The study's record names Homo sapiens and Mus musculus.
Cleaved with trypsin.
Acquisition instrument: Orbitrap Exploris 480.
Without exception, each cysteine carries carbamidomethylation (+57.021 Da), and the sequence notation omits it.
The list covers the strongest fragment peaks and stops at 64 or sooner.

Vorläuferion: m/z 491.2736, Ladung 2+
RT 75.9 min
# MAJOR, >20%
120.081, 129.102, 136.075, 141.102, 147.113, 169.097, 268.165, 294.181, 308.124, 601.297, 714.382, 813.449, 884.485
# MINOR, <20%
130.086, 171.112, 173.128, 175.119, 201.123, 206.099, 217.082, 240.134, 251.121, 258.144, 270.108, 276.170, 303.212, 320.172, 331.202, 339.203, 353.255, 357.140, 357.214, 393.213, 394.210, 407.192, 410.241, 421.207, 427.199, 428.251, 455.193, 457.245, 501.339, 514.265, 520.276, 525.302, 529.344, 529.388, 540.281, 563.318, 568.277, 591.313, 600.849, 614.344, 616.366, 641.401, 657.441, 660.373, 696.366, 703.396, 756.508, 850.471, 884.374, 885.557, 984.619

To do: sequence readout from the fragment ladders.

The neutral mass calculated from the precursor m/z 491.2736 and charge 2+ is 980.533 Da.

y fragments, read from the C-terminus, starting with one water and one proton (19.018):
y1 147.113: +128.095 = K
y2 294.181: +147.068 = F
y3 457.245: +163.064 = Y
y4 514.265: +57.020 = G
y5 601.297: +87.032 = S
y6 714.382: +113.085 = L/I
y7 813.449: +99.067 = V
y8 884.485: +71.036 = A
Interval from the last y ion to the full peptide (MH+): 97.05 = P

Start at 1.007 (a proton) and follow the b series from the N-terminus:
b2 169.097: +168.090 = a gap (could be A + P, in either order)
b3 268.165: +99.068 = V
b ion 525.302: +257.137 = a gap (could be E + K, or R + T, in either order)
From the last b ion to the whole peptide (MH+ - H2O): 438.23 = an unresolved gap

Result: PAVLSGYFK, 980.533 Da (calculated). Note that the steps do not separate L from I.

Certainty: secure
Ion assignments: 120.081: imm. F; 129.102: y1-H2O; 130.086: y1-NH3; 136.075: imm. Y; 141.102: a2; 147.113: y1; 169.097: b2; 171.112: AV internal; 173.128: LS-CO internal; 201.123: LS internal; 240.134: LSG-H2O internal; 258.144: LSG internal; 268.165: b3; 276.170: y2-H2O; 294.181: y2; 308.124: SGY internal; 357.214: VLSG internal; 421.207: LSGY internal; 455.193: SGYF internal; 457.245: y3; 514.265: y4; 525.302: b6; 601.297: y5; 696.366: y6-H2O; 714.382: y6; 813.449: y7; 884.485: y8